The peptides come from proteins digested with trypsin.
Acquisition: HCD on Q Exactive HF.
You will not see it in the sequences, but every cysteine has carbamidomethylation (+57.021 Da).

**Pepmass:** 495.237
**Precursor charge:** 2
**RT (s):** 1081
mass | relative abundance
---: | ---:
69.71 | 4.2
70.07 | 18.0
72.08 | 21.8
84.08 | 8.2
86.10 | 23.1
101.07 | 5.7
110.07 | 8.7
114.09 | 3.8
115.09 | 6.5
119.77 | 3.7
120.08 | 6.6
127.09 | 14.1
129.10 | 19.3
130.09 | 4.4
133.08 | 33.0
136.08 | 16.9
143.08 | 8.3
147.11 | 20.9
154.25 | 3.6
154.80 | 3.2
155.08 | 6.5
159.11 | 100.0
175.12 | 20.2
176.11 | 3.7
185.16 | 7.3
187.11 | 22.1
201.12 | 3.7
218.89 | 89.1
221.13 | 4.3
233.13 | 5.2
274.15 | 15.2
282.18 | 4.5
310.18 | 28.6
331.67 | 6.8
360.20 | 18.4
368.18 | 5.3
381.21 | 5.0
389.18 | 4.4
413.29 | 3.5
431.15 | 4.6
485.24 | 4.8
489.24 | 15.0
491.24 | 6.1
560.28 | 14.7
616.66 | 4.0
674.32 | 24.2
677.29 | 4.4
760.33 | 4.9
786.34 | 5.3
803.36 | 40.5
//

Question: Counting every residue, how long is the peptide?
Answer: 9 amino acid residues.

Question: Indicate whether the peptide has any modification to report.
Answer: Negative.

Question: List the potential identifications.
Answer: SVENAEGQR
Posterior probability: 99%

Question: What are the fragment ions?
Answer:
- imm(V), 72.08
- imm(Q), 101.07
- a2, 159.11
- y1, 175.12
- b2, 187.11
- y3, 360.20
- y4, 489.24
- y5, 560.28
- y6, 674.32
- y7-NH3, 786.34
- y7, 803.36

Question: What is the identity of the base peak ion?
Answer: Ion a2 is the peak at m/z 159.11: the first 2 residues (SV), charge 1+, minus CO.

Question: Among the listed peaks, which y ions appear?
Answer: y1, y3, y4, y5, y6 and y7.

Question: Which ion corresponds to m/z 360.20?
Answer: The peak at m/z 360.20 is assigned to y3, which represents the last 3 residues (GQR), charge 1+.